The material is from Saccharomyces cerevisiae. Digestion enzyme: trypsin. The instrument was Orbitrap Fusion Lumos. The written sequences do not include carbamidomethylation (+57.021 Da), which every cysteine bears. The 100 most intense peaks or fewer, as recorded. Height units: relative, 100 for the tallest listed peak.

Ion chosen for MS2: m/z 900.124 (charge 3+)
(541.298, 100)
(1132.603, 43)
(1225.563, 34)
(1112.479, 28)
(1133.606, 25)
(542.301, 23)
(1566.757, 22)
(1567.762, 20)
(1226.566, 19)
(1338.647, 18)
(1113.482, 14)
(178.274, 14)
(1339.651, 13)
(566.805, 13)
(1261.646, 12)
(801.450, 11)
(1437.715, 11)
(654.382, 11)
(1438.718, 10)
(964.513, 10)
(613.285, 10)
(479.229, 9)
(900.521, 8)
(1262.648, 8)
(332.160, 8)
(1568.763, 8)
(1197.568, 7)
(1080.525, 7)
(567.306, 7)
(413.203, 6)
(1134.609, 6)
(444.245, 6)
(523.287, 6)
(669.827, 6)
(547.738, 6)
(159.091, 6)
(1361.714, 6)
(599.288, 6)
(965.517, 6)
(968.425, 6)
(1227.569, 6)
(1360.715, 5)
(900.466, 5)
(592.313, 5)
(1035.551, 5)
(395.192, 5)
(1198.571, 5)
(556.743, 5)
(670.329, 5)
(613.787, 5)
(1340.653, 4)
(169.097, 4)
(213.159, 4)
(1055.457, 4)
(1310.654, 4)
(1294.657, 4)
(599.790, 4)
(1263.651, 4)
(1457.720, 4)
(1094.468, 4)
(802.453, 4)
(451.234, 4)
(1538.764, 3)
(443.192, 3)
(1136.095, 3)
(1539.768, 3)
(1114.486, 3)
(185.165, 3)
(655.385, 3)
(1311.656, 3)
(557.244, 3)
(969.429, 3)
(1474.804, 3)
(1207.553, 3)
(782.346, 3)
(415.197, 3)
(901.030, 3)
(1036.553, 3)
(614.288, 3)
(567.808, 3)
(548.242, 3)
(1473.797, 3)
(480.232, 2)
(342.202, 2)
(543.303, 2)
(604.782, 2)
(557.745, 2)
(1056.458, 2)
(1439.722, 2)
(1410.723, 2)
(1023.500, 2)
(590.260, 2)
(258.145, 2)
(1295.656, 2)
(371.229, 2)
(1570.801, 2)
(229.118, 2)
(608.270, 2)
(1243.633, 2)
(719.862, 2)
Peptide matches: {"EFDRSFWSGILVEPAYFIPPAEK": 0.99}
Calculated monoisotopic mass: 2697.3479 Da
Matched intensity: 88%
Observed mass: 2697.350 Da
Stretches of unproven order: E1-F6, P20-K23
Explained peaks: 159.091 (imm W), 169.097 (internal PA), 185.165 (internal LV-CO), 213.159 (internal LV), 229.118 (internal VE), 258.145 (y2-H2O), 332.160 (internal PAY), 342.202 (internal LVE), 371.229 (internal SGIL), 395.192 (internal PPAE), 444.245 (y4), 479.229 (internal PAYF), 480.232 (internal PAYF 13C), 523.287 (y5-H2O), 541.298 (y5), 542.301 (y5 13C), 543.303 (y5 13C2), 547.738 (b9-H2O++), 548.242 (b9-H2O++ 13C), 556.743 (b9++), 557.244 (b9++ 13C), 557.745 (b9++ 13C2), 566.805 (y10++), 567.306 (y10++ 13C), 567.808 (y10++ 13C2), 592.313 (internal PAYFI), 613.285 (b10++), 613.787 (b10++ 13C), 614.288 (b10++ 13C2), 654.382 (y6), 655.385 (y6 13C), 669.827 (b11++), 670.329 (b11++ 13C), 782.346 (b6), 801.450 (y7), 802.453 (y7 13C), 964.513 (y8), 965.517 (y8 13C), 968.425 (b7), 969.429 (b7 13C), 1035.551 (y9), 1036.553 (y9 13C), 1055.457 (b8), 1056.458 (b8 13C), 1094.468 (b9-H2O), 1112.479 (b9), 1113.482 (b9 13C), 1114.486 (b9 13C2), 1132.603 (y10), 1133.606 (y10 13C), 1134.609 (y10 13C2), 1197.568 (a10), 1198.571 (a10 13C), 1207.553 (b10-H2O), 1225.563 (b10), 1226.566 (b10 13C), 1227.569 (b10 13C2), 1243.633 (y11-H2O), 1261.646 (y11), 1262.648 (y11 13C), 1263.651 (y11 13C2), 1310.654 (a11), 1311.656 (a11 13C), 1338.647 (b11), 1339.651 (b11 13C), 1340.653 (b11 13C2), 1360.715 (y12), 1361.714 (y12 13C), 1437.715 (b12), 1438.718 (b12 13C), 1439.722 (b12 13C2), 1473.797 (y13), 1474.804 (y13 13C), 1538.764 (a13), 1539.768 (a13 13C), 1566.757 (b13), 1567.762 (b13 13C), 1568.763 (b13 13C2)